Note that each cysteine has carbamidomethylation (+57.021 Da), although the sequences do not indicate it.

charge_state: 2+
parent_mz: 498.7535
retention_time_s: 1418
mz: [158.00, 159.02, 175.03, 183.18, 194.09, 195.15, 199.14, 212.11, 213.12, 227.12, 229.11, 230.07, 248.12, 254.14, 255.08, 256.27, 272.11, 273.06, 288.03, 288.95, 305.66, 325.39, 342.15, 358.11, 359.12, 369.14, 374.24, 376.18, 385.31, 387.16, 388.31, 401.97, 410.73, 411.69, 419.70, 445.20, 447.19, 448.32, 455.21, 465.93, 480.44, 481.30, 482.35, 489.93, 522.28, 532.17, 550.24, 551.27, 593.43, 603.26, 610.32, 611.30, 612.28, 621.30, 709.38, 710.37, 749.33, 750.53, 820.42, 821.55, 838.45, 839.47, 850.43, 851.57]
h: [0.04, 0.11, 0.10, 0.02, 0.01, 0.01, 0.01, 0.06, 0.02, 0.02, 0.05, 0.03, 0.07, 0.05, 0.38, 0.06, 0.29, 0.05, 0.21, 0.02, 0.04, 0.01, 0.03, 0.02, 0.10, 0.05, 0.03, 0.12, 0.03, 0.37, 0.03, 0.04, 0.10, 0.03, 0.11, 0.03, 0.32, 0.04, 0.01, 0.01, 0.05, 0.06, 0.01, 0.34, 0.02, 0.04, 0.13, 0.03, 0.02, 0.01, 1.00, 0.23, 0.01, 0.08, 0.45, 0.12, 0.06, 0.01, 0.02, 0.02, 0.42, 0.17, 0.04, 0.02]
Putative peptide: SAEVYAQTK
How sure: 99%
PTMs: none
Matched intensity: 75%
From protein: Dihydrolipoyl dehydrogenase (HNR31_000138, A0A7W0BYF8)
Location: 56-64
Organism: Thermaerobacillus caldiproteolyticus
Measured neutral mass: 995.492 Da
Assigned peaks:
159.02 b2
248.12 y2
288.03 b3
305.66 y5²⁺
358.11 y3-H2O
359.12 y3-NH3 or a4
369.14 b4-H2O
376.18 y3
387.16 b4
388.31 b4+i
410.73 y7-H2O²⁺
419.70 y7²⁺
447.19 y4
448.32 y4+i
489.93 precursor-H2O²⁺
522.28 a5
532.17 b5-H2O
550.24 b5
551.27 b5+i
610.32 y5
611.30 y5+i
621.30 b6
709.38 y6
710.37 y6+i
749.33 b7
838.45 y7
839.47 y7+i
850.43 b8
851.57 b8+i

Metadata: The sample under study is from Thermaerobacillus caldiproteolyticus. The proteins had been digested by trypsin. Acquisition: CID on LTQ Orbitrap Elite. Fragment tolerance: 0.5 m/z.